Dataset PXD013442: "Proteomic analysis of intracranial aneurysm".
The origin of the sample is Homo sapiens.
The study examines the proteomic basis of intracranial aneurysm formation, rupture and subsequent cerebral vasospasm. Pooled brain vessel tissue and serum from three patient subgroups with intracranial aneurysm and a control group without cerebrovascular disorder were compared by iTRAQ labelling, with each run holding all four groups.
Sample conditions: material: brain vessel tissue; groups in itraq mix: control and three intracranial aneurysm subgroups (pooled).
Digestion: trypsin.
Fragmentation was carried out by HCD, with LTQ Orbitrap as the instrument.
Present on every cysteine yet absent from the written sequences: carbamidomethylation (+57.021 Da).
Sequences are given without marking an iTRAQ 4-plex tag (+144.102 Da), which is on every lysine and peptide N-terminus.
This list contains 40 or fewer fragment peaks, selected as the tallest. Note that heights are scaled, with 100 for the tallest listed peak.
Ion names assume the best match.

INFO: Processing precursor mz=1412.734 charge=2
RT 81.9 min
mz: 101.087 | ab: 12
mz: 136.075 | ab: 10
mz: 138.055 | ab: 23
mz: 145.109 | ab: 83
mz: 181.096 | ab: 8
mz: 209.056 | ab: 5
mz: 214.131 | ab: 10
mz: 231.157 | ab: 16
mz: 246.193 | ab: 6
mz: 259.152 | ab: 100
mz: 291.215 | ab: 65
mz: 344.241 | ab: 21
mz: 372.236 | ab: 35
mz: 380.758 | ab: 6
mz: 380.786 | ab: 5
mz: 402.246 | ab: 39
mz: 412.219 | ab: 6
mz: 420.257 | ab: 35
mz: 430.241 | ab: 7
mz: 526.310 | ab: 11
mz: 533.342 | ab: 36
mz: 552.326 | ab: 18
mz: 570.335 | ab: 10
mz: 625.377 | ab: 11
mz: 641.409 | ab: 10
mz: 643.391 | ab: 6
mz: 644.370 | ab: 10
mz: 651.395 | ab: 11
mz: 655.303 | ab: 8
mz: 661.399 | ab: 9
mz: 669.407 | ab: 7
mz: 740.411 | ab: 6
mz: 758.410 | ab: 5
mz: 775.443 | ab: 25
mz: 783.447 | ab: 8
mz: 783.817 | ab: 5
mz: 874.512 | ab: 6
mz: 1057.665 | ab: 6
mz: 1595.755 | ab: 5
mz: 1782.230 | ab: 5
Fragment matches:
| m/z | ion |
|---|---|
| 291.215 | y1 |
| 420.257 | y2 |
| 533.342 | y3 |
| 661.399 | y4 |
| 775.443 | y5 |
| 874.512 | y6 |
| 259.152 | b1 |
| 372.236 | b2 |
| 570.335 | b4 |
| 669.407 | b5 |
| 783.447 | b6 |
| 402.246 | y2-H2O |
| 643.391 | y4-H2O |
| 644.370 | y4-NH3 |
| 758.410 | y5-NH3 |
| 552.326 | b4-H2O |
| 651.395 | b5-H2O |
| 231.157 | a1 |
| 344.241 | a2 |
| 641.409 | a5 |
| 412.219 | internal PTVN |
| 655.303 | internal PTVNEN |
| 136.075 | imm(Y) |
| 145.109 | intact tag |
Top candidate: NIPTVNENLENYYLEVNQLEK 99%
PTMs: only the fixed ones; Formula: C120[13C]6H198N30[15N]2O41; Theoretical neutral mass: 2823.4534 Da; Intensity explained: 82%; Backbone bonds with an ion: 11 of 20; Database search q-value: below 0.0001; Taxon: Homo sapiens; Order not shown by the fragments: P3-T4, E7-E15